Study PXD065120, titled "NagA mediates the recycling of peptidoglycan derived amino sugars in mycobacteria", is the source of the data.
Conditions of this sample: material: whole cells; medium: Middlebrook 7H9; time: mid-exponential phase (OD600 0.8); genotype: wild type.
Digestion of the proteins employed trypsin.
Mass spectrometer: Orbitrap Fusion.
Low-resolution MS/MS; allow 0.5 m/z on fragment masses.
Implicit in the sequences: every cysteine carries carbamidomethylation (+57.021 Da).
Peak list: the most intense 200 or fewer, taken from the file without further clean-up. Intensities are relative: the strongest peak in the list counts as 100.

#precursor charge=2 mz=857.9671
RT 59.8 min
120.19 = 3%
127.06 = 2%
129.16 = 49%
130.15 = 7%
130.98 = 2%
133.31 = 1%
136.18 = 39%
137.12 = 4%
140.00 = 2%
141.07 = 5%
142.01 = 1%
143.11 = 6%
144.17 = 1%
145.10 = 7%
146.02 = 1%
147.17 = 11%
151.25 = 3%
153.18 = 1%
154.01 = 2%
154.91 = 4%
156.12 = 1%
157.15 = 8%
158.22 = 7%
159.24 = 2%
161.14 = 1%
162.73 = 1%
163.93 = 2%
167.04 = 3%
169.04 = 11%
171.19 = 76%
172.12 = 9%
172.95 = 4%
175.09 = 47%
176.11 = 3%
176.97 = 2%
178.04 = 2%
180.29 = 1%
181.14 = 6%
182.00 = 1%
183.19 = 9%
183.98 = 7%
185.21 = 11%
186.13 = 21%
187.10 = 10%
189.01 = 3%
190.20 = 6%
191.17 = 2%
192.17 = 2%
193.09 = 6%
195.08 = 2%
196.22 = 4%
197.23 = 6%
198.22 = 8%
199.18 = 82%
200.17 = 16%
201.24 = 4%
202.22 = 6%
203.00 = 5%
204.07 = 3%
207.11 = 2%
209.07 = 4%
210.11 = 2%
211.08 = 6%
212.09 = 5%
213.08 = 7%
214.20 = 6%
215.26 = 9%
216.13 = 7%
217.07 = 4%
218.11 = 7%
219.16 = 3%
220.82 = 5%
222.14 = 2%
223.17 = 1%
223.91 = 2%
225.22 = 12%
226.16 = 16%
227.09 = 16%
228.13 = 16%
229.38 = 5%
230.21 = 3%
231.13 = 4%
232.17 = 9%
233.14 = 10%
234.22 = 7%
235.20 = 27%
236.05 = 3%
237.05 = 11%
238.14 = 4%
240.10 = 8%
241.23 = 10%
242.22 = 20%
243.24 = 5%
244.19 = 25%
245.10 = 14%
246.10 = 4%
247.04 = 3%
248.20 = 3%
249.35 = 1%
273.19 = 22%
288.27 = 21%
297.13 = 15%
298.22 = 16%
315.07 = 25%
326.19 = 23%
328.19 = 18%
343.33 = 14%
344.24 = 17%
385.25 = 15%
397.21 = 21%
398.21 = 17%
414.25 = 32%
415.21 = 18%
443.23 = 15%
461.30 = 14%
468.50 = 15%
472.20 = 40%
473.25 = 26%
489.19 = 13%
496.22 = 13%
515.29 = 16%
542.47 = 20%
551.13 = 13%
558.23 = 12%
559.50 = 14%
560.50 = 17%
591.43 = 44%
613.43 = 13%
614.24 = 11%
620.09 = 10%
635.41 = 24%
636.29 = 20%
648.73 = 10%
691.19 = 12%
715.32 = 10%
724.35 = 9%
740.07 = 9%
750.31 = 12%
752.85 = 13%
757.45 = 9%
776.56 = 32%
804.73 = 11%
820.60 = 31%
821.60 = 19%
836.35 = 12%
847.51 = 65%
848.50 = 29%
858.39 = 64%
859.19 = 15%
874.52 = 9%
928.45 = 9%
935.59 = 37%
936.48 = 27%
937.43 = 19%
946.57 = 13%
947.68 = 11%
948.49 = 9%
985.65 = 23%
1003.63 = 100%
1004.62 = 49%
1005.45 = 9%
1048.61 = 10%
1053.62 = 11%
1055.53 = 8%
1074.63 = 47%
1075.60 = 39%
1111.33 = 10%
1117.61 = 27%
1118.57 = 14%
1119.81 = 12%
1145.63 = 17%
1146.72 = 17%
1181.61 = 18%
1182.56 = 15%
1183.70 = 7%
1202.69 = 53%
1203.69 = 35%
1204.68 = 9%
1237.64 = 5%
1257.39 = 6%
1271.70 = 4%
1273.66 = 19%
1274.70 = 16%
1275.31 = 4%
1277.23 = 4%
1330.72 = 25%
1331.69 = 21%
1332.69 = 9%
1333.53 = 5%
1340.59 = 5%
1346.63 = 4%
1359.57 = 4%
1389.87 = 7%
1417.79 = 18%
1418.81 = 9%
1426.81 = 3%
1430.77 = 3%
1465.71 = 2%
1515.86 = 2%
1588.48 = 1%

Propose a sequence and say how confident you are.
VVVSGAGAAGVACTNILR
Estimated probability: 0.99

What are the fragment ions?
1003.63: y9+; 199.18: b2+; 171.19: a2+; 847.51: y7+; 1202.69: y12+; 1004.62: y9+ isotope; 1074.63: y10+; 175.09: y1+; 1075.60: y10+ isotope; 1203.69: y12+ isotope; 776.56: y6+; 848.50: y7+ isotope; 1330.72: y14+; 1331.69: y14+ isotope; 288.27: y2+; 542.47: a7+; 1273.66: y13+; 1417.79: y15+; 1145.63: y11+; 298.22: b3+; 1274.70: y13+ isotope; 515.29: y4+; 385.25: b4+; 946.57: y8+; 613.43: a8+; 1418.81: y15+ isotope; 157.15: y1-H2O+; 181.14: b2-H2O+

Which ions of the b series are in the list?
b2, b3 and b4.